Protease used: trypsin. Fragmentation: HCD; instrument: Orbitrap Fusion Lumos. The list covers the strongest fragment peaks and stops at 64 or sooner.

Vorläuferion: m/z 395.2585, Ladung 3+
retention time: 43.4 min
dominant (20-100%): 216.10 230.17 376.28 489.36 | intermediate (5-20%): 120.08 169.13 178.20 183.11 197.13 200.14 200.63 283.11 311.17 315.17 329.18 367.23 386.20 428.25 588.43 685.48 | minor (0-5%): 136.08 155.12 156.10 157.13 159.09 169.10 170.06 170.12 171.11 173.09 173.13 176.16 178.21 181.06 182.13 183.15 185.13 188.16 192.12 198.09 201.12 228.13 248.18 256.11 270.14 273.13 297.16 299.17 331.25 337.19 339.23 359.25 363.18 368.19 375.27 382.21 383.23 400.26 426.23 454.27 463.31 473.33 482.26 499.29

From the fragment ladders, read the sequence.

The precursor ion (m/z 395.2585, charge 3+) has a neutral mass of 1182.754 Da.

Beginning at water plus a proton (19.018), read the y ions from the C-terminus:
y1 376.28: +357.26 = K(+229.16)
y2 489.36: +113.08 = L/I
y3 588.43: +99.07 = V
y4 685.48: +97.05 = P
Remainder from the last y ion to MH+: 498.28 = an open gap

The b ladder begins at 1.007 (a proton) and is read from the N-terminus:
b2 201.12: +200.11 = a mass that would fit L/I + S, or T + V
b3 329.18: +128.06 = Q
b4 428.25: +99.07 = V
b5 499.29: +71.04 = A

These steps get as far as <gap 200.11>QVAPVLK(+229.16), leaving the gaps open. Read L as L or I.

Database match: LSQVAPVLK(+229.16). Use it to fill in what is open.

LS accounts for the 200.11 gap (calc. 200.116).
Calculated mass 1182.754 Da; observed 1182.754 Da.

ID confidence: 99%
Peak identities: 376.28 -> y1, 489.36 -> y2, 588.43 -> y3, 685.48 -> y4, 201.12 -> b2, 329.18 -> b3, 428.25 -> b4, 499.29 -> b5, 359.25 -> y1-NH3, 183.11 -> b2-H2O, 311.17 -> b3-H2O, 482.26 -> b5-NH3, 173.13 -> a2, 400.26 -> a4, 169.10 -> int(AP), 169.13 -> int(PV-CO), 171.11 -> int(VA), 197.13 -> int(PV), 198.09 -> int(SQ-H2O), 200.14 -> int(QV-CO), 216.10 -> int(SQ), 228.13 -> int(QV), 297.16 -> int(SQV-H2O), 299.17 -> int(QVA), 315.17 -> int(SQV), 386.20 -> int(SQVA), 230.17 -> whole tag